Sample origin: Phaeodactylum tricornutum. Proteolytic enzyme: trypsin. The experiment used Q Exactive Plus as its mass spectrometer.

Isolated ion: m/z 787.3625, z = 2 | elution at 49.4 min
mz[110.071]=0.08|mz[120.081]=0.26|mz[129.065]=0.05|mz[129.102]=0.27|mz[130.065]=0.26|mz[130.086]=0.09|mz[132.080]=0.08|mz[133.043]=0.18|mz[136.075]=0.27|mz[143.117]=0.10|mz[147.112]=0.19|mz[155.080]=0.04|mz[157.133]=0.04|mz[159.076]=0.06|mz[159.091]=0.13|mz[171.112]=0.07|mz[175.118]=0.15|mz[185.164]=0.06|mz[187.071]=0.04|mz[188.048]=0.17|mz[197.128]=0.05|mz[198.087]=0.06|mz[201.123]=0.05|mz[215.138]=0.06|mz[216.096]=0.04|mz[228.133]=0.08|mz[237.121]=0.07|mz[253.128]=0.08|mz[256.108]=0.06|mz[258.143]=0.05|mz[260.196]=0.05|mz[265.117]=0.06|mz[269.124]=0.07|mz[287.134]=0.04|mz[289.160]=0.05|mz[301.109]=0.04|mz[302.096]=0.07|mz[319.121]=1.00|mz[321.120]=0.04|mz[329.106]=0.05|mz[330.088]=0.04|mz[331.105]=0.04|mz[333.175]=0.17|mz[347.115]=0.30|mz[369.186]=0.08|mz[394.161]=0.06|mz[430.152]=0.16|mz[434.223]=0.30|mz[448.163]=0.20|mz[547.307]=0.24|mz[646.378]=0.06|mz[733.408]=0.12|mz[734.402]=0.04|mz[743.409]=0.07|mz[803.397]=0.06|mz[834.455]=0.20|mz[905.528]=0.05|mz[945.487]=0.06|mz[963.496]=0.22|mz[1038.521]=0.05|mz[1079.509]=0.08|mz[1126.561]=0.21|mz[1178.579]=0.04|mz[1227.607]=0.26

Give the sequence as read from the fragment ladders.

From precursor m/z 787.3625 and charge 2+, the neutral mass comes to 1572.710 Da.

From the C-terminus, the y series, with water plus one proton (19.018) as its origin:
y1 147.112: +128.094 = K
y 333.175: +186.063 = possibly W, or A + D, or E + G (order not shown)
y 434.223: +101.048 = T
y 547.307: +113.084 = L/I
y 646.378: +99.071 = V
y 733.408: +87.030 = S
y 834.455: +101.047 = T
y 963.496: +129.041 = E
y 1126.561: +163.065 = Y
y 1227.607: +101.046 = T
Whole peptide (MH+) minus the last y ion: 346.11 = possibly C(+57.02) + W (order not shown)

b ions read from the N-terminal end; the starting point is a proton (1.007):
b2 347.115: +346.108 = possibly C(+57.02) + W (order not shown)
b3 448.163: +101.048 = T

Together the steps give <346.108>TYETSVLT<186.063>K, with each open stretch written as its mass. L stands for leucine or isoleucine, which have the same mass.

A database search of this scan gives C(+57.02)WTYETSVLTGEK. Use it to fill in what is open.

346.108 Da is C(+57.02)W, whose residues add up to 346.110.
186.063 Da is GE, whose residues add up to 186.064.
Peptide mass: 1572.713 Da (calculated).

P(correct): 99%
Interpreted peaks: [(129.102, "y1-H2O"), (130.086, "y1-NH3"), (133.043, "a1"), (136.075, "immonium Y"), (147.112, "y1"), (159.076, "internal TG"), (159.091, "immonium W"), (187.071, "internal GE"), (197.128, "internal LT-H2O"), (215.138, "internal LT"), (237.121, "internal TY-CO"), (258.143, "y2-H2O"), (265.117, "internal TY"), (319.121, "a2"), (329.106, "b2-H2O"), (333.175, "y3"), (347.115, "b2"), (394.161, "internal TYE"), (430.152, "b3-H2O"), (434.223, "y4"), (448.163, "b3"), (547.307, "y5"), (646.378, "y6"), (733.408, "y7"), (834.455, "y8"), (945.487, "y9-H2O"), (963.496, "y9"), (1126.561, "y10"), (1227.607, "y11")]